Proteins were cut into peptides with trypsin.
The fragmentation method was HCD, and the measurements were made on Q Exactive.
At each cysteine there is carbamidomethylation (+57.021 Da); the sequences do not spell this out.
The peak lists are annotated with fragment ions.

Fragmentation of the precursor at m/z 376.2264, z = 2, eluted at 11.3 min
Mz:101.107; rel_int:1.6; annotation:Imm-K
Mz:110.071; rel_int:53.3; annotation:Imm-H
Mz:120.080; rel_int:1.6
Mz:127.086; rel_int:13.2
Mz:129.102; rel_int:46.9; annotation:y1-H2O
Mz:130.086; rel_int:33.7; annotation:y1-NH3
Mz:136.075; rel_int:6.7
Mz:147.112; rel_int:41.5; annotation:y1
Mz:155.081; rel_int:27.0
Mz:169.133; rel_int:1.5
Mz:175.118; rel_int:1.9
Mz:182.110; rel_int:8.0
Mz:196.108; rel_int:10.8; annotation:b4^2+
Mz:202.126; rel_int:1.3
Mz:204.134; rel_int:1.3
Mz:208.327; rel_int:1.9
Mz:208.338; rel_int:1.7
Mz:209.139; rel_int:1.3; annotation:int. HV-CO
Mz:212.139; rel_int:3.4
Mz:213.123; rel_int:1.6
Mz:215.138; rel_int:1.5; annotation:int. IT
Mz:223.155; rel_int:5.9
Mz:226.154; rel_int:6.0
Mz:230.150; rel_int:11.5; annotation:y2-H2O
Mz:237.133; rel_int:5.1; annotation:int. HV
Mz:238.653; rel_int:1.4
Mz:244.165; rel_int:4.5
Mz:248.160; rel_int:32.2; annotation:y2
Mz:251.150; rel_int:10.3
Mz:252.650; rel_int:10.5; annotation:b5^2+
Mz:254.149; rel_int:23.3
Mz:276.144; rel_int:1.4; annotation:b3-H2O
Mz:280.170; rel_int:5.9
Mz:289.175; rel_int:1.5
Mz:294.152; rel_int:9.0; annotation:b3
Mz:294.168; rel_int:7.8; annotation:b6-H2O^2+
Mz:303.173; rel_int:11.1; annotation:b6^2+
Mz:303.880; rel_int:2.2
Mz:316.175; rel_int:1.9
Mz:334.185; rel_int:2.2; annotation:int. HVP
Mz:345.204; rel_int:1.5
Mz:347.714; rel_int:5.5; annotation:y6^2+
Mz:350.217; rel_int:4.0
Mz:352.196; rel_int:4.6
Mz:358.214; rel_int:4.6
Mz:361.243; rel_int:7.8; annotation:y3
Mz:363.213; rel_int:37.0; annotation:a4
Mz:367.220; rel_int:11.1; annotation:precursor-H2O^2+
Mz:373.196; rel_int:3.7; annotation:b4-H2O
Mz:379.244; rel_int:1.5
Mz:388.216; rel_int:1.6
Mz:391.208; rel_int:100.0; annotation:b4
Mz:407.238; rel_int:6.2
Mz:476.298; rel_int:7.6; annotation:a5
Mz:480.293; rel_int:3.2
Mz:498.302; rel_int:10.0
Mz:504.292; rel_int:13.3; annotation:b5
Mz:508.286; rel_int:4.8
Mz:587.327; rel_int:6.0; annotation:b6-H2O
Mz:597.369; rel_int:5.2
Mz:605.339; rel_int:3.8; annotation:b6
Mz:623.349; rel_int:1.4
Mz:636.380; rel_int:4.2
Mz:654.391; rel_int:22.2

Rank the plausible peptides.
GHVPITK [0.85]